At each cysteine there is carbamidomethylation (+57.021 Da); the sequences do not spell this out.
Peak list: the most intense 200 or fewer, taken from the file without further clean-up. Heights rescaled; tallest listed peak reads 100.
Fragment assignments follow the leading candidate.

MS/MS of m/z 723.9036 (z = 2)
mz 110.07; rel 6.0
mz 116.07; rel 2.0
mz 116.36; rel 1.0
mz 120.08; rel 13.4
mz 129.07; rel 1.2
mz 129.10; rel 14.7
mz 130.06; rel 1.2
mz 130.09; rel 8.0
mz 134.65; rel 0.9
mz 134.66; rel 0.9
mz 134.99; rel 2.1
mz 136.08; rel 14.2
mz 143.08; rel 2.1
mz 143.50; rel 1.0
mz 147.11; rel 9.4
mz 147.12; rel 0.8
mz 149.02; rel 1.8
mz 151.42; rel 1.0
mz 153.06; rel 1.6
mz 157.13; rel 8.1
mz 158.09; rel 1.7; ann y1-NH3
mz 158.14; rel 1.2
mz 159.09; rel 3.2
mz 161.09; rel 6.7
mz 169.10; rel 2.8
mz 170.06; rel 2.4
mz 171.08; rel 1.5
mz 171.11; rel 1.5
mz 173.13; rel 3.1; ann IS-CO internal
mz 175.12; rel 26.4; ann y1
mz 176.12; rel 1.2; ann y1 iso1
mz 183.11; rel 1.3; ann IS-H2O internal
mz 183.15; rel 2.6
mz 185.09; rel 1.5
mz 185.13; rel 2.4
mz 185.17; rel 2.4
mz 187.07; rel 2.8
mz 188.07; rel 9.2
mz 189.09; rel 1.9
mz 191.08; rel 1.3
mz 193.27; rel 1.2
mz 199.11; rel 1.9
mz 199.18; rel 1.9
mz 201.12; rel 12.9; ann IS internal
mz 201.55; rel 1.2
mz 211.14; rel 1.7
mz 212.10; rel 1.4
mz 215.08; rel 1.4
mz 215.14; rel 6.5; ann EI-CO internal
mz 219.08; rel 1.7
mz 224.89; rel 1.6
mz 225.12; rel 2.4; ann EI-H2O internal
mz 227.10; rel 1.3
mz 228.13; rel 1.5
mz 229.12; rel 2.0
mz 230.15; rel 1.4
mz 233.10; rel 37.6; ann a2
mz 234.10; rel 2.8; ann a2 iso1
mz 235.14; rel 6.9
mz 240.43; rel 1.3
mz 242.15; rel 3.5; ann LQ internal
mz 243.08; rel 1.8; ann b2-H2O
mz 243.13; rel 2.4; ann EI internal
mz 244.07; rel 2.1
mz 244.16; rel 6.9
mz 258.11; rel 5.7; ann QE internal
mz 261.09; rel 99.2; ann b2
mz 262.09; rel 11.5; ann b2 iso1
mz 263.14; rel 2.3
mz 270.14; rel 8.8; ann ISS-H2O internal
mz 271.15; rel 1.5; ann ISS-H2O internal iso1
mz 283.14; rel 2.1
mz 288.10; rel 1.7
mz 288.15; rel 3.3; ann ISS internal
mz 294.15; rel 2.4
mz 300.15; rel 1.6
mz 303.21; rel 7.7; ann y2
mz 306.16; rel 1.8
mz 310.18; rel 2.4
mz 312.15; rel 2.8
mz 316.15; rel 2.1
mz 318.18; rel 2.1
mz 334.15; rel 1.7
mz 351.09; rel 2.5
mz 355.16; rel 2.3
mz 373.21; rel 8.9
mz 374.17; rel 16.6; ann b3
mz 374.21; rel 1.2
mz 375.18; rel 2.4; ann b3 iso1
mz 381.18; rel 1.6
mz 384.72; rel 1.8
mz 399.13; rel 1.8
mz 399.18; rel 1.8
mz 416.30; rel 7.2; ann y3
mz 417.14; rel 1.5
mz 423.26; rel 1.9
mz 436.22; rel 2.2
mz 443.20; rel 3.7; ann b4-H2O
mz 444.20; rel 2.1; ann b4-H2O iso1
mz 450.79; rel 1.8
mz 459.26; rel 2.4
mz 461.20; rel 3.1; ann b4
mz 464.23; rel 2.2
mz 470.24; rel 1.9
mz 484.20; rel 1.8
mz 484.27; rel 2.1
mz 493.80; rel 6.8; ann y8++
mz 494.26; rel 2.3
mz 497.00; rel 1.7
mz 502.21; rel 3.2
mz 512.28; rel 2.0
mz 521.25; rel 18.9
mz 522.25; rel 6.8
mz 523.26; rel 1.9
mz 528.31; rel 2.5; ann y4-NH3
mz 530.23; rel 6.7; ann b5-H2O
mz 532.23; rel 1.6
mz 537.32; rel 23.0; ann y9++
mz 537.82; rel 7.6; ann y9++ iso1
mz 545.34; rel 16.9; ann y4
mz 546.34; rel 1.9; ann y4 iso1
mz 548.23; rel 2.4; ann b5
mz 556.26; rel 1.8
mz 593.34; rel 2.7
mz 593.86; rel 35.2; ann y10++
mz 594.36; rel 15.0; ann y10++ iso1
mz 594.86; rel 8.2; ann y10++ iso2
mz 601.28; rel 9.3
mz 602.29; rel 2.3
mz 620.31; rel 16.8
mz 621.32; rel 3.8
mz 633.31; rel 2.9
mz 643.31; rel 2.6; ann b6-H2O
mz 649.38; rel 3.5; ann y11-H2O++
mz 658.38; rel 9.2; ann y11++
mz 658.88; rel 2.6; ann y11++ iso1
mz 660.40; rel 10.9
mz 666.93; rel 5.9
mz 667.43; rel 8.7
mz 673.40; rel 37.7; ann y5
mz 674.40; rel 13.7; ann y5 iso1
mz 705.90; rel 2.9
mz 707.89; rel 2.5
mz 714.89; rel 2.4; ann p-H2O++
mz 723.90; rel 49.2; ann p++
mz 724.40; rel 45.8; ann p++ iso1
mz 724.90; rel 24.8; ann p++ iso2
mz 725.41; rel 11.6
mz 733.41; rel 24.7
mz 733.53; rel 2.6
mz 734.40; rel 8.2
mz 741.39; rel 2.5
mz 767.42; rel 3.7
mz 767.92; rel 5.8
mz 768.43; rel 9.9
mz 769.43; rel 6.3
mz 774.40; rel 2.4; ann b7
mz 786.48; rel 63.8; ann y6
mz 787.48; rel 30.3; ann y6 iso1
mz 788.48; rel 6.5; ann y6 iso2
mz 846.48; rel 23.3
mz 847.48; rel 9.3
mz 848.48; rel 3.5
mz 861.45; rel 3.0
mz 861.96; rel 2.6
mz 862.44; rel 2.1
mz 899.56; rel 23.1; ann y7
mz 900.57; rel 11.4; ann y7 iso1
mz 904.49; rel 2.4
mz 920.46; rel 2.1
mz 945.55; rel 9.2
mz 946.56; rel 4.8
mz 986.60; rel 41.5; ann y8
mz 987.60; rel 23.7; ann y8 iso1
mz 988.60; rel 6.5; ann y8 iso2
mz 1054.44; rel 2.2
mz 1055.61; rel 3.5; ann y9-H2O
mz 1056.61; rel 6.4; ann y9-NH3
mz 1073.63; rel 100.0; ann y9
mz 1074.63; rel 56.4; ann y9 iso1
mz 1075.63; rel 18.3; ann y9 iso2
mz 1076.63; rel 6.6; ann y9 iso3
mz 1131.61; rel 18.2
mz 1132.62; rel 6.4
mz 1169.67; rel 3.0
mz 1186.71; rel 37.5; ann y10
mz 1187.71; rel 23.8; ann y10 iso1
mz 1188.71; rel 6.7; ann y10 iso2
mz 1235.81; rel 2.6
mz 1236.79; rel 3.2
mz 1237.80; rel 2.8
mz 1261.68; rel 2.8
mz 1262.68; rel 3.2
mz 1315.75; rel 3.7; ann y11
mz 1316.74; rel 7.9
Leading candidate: MEISSILQELKR (almost certain, 99%)
Chemical formula: C62H111N17O20S | Theoretical neutral mass: 1445.7912 Da | Precursor error: +1.0 ppm | Intensity explained: 67% | Bonds covered: 11 of 11 | Neutral mass: 1445.793 Da | Residues whose order the peaks leave open: none

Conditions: The specimen is from Homo sapiens. Frag. method: HCD.